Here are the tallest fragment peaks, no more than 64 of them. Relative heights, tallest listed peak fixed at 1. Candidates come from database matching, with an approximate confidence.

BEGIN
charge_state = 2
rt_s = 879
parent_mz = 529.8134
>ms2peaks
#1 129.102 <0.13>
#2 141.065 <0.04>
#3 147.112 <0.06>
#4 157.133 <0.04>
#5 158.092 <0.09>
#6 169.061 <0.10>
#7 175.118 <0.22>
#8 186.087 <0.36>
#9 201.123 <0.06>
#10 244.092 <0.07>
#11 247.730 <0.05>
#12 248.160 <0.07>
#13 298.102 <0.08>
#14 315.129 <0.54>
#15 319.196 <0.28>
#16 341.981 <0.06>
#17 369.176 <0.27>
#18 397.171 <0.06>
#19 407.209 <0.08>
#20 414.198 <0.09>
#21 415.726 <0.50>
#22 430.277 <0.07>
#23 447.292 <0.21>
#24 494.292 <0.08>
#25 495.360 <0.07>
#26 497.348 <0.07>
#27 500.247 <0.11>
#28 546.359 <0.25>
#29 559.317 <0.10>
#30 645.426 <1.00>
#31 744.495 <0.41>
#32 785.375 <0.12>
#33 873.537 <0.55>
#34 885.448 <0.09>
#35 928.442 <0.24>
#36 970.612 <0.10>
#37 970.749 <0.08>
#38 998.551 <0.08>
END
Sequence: ANEVVVKATK
Assignment confidence: firm
Elemental formula: C46H83N13O15 | Calculated monoisotopic mass: 1057.6132 Da | Precursor mass error: -0.9 ppm | Backbone bonds with an ion: 9 of 9 | Species: Spironucleus salmonicida | Measured neutral mass: 1057.612 Da | Stretches of unproven order: none
Identified fragments: y1-H2O+ at 129.102, y1+ at 147.112, a2+ at 158.092, b2-NH3+ at 169.061, b2+ at 186.087, NE internal at 244.092, y2+ at 248.160, b3-NH3+ at 298.102, b3+ at 315.129, y3+ at 319.196, b4-NH3+ at 397.171, b4+ at 414.198, y4+ at 447.292, y9++ at 494.292, y5+ at 546.359, y6+ at 645.426, y7+ at 744.495, y8+ at 873.537

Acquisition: The analysed material came from Spironucleus salmonicida. Sample details: extract: native anti-HA co-immunoprecipitation eluate. Digestion: trypsin. Instrument used: Orbitrap Fusion Lumos.